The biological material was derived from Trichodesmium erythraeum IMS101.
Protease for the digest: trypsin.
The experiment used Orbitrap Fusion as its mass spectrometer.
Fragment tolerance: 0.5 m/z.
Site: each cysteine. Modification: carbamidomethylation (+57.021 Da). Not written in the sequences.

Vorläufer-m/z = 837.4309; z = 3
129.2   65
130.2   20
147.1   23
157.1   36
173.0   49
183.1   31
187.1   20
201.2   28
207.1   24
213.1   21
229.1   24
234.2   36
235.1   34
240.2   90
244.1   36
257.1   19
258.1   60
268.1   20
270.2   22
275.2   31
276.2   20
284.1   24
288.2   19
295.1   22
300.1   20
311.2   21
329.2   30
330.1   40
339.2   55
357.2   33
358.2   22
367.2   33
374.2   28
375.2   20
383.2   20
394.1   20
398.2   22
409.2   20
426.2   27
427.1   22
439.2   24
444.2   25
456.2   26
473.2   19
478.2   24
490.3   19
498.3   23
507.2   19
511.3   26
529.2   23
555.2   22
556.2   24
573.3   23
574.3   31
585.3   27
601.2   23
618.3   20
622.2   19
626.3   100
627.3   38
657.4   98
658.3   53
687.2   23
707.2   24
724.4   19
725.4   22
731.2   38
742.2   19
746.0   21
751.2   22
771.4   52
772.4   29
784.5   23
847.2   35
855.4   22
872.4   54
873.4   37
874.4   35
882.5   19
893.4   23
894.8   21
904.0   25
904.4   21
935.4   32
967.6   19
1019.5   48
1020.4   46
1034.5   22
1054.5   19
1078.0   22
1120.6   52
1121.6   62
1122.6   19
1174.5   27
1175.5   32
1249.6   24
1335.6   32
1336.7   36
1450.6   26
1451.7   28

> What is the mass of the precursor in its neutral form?
A neutral mass of 2509.271 Da follows from (m/z − 1.00728) × 3.

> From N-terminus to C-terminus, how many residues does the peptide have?
Its length is 24 residues.

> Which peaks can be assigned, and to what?
m/z 147.1: y1
m/z 275.2: y2
m/z 374.2: y3
m/z 657.4: y6
m/z 771.4: y7
m/z 872.4: y8
m/z 1019.5: y9
m/z 1120.6: y10
m/z 1335.6: y12
m/z 1450.6: y13
m/z 847.2: y15(2+)
m/z 904.0: y17(2+)
m/z 1034.5: y19(2+)
m/z 1078.0: y20(2+)
m/z 157.1: b2
m/z 258.1: b3
m/z 357.2: b4
m/z 444.2: b5
m/z 1175.5: b12
m/z 855.4: y8-17
m/z 426.2: b5-18
m/z 573.3: b6-18
m/z 329.2: y6(2+) or a4
m/z 658.3: y6 iso1
m/z 772.4: y7 iso1
m/z 873.4: y8 iso1
m/z 1451.7: y13 iso1

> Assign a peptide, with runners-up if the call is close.
GVTVSFLGGELDSQTFTNPADVKK [very high, 99%]

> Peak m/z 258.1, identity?
It is b3 at m/z 258.1: the first 3 residues (GVT), charge 1+.

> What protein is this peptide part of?
Photosystem II CP47 reaction center protein (psbB, Q10VU0), residues 396 to 419.